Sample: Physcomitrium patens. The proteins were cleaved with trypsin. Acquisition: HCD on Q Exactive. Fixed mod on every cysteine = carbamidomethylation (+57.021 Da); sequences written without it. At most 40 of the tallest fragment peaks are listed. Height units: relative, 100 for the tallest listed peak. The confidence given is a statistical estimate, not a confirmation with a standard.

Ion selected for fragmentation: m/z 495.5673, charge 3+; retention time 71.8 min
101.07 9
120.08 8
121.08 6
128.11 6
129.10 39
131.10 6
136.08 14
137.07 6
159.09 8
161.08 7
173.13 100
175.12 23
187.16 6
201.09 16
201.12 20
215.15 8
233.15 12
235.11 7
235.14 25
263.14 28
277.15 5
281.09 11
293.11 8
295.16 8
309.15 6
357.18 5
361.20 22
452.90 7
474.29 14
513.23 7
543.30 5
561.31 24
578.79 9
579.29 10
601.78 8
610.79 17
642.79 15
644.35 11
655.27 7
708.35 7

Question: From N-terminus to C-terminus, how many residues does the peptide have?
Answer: Peptide length = 12 residues.

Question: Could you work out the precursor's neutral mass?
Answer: 1483.680 Da, where the mass equals 3 times (m/z − 1.00728).

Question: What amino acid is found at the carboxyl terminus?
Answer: Arginine, symbol R.

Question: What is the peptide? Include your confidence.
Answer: {"TVKDEGM(ox)M(ox)SLWR": "confident"}

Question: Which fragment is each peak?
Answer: 173.13 (a2); 561.31 (y4); 175.12 (y1); 361.20 (y2); 201.12 (b2); 610.79 (y10-CH4SO++); 642.79 (y10++); 474.29 (y3); 644.35 (y5-CH4SO); 159.09 (W immonium); 708.35 (y5); 543.30 (y4-H2O)